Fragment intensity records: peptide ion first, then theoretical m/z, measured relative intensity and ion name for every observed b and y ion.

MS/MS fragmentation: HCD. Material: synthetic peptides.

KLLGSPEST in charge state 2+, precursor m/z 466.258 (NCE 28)
120.066: 810 y1
207.098: 800 y2
242.186: 130 b2
298.692: 40 b6^2
336.140: 20 y3
355.270: 310 b3
363.213: 50 b7^2
406.729: 60 b8^2
412.292: 70 b4
433.193: 430 y4
499.324: 550 b5
520.225: 30 y5
577.246: 30 y6
596.377: 50 b6
690.330: 50 y7
725.419: 1000 b7
812.451: 360 b8

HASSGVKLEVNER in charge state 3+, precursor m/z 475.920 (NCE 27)
175.119: 120 y1
209.103: 420 b2
296.135: 40 b3
304.162: 20 y2
334.180: 30 b7^2
380.203: 110 y6^2
383.167: 20 b4
390.722: 370 b8^2
418.204: 150 y3
440.189: 180 b5
444.251: 290 y7^2
455.243: 170 b9^2
504.777: 50 b10^2
517.273: 530 y4
522.296: 20 y9^2
539.257: 880 b6
565.812: 60 y10^2
609.328: 720 y11^2
626.320: 40 b12^2
644.846: 730 y12^2
646.315: 1000 y5
667.352: 230 b7
759.400: 900 y6
887.495: 110 y7

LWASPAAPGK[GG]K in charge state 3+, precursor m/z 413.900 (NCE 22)
272.166: 850 y4^2
300.171: 190 b2
307.685: 80 y5^2
371.208: 50 b3
389.251: 20 y2
391.730: 560 y7^2
435.246: 80 y8^2
446.272: 80 y3
458.240: 120 b4
470.764: 20 y9^2
543.325: 1000 y4
555.293: 90 b5
614.362: 140 y5
626.330: 460 b6
685.399: 40 y6
697.367: 100 b7
782.452: 50 y7
869.484: 10 y8

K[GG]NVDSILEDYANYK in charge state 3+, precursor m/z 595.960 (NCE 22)
147.113: 30 y1
310.176: 50 y2
329.661: 50 b5^2
357.188: 20 b2
386.203: 80 b6^2
387.177: 20 y6^2
424.219: 90 y3
442.745: 140 b7^2
451.698: 70 y7^2
456.257: 30 b3
495.256: 180 y4
507.267: 90 b8^2
508.240: 380 y8^2
564.782: 90 y9^2
571.283: 40 b4
646.312: 20 b10^2
658.320: 510 y5
681.830: 10 b11^2
738.852: 10 b12^2
771.400: 1000 b6
773.346: 580 y6
820.384: 10 b13^2
884.484: 200 b7
902.389: 800 y7
1013.526: 20 b8
1015.473: 290 y8
1128.553: 40 b9

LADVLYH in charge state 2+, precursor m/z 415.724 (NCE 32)
156.077: 1000 y1
185.128: 190 b2
300.155: 110 b3
319.140: 630 y2
399.224: 120 b4
432.224: 160 y3
531.293: 80 y4
646.320: 180 y5
717.357: 170 y6

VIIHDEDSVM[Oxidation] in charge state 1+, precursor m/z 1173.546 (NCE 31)
166.053: 70 y1
213.160: 280 b2
463.303: 750 b4
578.330: 860 b5
707.372: 590 b6
822.399: 1000 b7
848.309: 760 y7
909.431: 710 b8
961.393: 290 y8
1008.500: 460 b9

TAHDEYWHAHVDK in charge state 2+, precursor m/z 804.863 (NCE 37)
147.113: 560 y1
262.140: 910 y2
310.151: 1000 b3
361.208: 900 y3
425.178: 780 b4
498.267: 920 y4
554.221: 670 b5
569.304: 720 y5
706.363: 560 y6
717.284: 590 b6
892.442: 420 y7
903.363: 420 b7
1040.422: 300 b8
1055.506: 300 y8
1111.459: 250 b9
1184.548: 360 y9
1299.575: 630 y10